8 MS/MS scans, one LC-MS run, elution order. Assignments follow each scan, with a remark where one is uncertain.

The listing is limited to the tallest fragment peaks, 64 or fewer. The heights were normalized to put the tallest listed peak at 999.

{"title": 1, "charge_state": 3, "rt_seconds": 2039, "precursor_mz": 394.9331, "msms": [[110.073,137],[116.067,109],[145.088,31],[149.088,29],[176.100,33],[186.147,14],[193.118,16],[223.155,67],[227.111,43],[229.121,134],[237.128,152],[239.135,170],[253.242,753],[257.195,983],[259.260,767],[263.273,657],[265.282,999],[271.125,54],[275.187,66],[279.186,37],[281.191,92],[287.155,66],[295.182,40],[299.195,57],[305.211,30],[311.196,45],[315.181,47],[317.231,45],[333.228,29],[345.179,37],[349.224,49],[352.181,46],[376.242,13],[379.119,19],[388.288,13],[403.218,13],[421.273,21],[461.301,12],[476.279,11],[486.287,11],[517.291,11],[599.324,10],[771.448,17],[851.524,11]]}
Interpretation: no peptide assigned
Precursor neutral mass: 1181.777 Da

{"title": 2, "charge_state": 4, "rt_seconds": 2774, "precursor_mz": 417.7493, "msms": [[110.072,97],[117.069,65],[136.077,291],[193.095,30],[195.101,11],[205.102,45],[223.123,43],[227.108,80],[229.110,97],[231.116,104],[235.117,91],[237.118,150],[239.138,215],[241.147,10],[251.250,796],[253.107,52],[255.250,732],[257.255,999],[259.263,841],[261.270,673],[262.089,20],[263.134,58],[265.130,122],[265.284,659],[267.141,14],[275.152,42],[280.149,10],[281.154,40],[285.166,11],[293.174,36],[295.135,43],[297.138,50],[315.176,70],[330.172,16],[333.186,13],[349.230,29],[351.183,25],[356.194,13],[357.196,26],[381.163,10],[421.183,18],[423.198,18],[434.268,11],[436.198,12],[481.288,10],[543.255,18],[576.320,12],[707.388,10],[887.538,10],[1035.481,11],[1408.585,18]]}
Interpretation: not identified
Precursor neutral mass: 1666.968 Da

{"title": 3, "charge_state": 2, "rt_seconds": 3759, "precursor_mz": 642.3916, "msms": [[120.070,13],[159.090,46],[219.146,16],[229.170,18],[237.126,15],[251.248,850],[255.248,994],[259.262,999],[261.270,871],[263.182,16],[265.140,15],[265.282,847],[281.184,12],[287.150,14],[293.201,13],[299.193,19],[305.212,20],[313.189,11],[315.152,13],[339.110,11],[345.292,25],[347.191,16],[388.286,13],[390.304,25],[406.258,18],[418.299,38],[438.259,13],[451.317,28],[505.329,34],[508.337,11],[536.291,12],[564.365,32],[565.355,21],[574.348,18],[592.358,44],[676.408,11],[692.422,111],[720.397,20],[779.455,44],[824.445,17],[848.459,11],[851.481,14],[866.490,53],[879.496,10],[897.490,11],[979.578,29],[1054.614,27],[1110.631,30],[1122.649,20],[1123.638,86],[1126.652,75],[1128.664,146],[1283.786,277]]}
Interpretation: (tmtpro)-LSSPSGK(tmtpro)
P(correct): 75%
Close rivals: something else, probability 25%
Precursor neutral mass: 1282.769 Da
Fragment matches:
- 305.212: cleaved tag
- 390.304: a(1)
- 418.299: b(1)
- 451.317: y(1)
- 505.329: b(2)
- 508.337: y(2)
- 564.365: a(3)
- 574.348: b(3)-18
- 592.358: b(3)
- 692.422: y(4)
- 779.455: y(5)
- 866.490: y(6)

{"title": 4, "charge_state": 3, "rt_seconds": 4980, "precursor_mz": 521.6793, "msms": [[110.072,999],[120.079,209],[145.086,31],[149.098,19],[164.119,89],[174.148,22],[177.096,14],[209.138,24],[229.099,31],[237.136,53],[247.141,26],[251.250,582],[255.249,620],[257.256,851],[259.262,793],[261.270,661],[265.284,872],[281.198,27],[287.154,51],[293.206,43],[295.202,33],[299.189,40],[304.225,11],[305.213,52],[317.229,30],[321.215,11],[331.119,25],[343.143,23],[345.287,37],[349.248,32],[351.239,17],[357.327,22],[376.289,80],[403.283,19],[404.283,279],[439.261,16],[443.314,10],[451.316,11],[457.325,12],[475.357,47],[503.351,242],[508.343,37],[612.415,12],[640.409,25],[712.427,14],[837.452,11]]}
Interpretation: not identified
Precursor neutral mass: 1562.016 Da

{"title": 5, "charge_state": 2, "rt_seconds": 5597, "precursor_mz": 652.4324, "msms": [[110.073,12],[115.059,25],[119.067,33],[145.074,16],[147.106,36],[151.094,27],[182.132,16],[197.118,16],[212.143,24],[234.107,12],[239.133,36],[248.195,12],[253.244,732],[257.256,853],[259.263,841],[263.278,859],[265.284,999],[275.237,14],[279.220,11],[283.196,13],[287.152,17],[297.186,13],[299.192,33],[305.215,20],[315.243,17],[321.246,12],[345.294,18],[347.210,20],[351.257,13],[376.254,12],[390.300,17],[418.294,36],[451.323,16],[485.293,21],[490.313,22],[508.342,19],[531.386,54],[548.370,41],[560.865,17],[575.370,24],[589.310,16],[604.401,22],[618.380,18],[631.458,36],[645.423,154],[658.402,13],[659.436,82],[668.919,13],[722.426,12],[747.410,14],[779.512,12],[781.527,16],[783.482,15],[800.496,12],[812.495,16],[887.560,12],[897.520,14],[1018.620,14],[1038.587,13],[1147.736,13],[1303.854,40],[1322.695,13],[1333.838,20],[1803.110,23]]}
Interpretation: none found
Precursor neutral mass: 1302.850 Da

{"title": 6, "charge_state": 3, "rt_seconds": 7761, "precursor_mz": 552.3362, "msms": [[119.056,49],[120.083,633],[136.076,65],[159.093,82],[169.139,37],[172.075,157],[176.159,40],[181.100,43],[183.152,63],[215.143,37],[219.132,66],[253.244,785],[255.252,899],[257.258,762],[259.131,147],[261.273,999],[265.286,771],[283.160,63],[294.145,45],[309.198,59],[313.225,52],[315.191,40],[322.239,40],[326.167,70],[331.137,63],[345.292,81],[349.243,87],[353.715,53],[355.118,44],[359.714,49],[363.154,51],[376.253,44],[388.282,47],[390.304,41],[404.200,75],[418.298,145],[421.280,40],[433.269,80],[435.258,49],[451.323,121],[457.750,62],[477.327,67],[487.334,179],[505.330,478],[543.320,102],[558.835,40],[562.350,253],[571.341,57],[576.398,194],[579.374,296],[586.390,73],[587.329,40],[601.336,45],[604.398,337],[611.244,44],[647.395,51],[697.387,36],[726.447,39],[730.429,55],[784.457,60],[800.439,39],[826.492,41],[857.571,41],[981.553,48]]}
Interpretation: (tmtpro)-ISVPIDFQK(tmtpro)
P(correct): 75%
Close rivals: something else, probability 25%
Precursor neutral mass: 1653.987 Da
Fragment matches:
- 120.083: imm F
- 390.304: a(1)
- 418.298: b(1)
- 451.323: y(1)
- 505.330: b(2)
- 562.350: y(2)-17
- 576.398: a(3)
- 579.374: y(2)
- 586.390: b(3)-18
- 604.398: b(3)
- 726.447: y(3)

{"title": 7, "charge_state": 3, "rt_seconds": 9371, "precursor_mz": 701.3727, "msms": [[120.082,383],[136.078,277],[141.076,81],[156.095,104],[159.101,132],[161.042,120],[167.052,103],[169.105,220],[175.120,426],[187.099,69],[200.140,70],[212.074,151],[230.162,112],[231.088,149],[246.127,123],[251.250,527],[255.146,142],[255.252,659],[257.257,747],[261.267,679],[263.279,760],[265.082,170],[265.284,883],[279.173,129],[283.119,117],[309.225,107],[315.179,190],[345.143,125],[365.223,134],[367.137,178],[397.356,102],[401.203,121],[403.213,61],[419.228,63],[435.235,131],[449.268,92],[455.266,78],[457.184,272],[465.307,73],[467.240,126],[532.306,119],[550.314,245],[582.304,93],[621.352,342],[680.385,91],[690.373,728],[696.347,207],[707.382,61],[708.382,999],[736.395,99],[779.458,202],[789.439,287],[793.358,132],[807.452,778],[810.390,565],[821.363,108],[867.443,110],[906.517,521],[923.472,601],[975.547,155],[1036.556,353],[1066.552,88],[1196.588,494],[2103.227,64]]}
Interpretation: not identified
Precursor neutral mass: 2101.096 Da

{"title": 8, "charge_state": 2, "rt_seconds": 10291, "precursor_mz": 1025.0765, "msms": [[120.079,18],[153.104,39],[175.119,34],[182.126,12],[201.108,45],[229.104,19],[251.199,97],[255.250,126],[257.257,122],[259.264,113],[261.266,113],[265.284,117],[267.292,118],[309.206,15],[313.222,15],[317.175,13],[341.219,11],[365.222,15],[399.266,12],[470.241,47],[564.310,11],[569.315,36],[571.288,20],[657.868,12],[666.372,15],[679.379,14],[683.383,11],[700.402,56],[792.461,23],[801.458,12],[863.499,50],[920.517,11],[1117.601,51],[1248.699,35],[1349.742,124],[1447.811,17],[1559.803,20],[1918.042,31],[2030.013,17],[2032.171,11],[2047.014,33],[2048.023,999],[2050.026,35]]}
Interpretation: no confident match
Precursor neutral mass: 2048.138 Da

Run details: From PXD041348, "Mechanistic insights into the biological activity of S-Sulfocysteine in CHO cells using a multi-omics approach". The biological source of the sample is Cricetulus griseus. Recorded for this sample: run type: fraction series; strain: CHO-K1 GS; material: cells; extract: tryptic peptides, high pH reversed-phase fraction; fraction: fraction 4. Protease: trypsin. MS instrument: timsTOF Pro.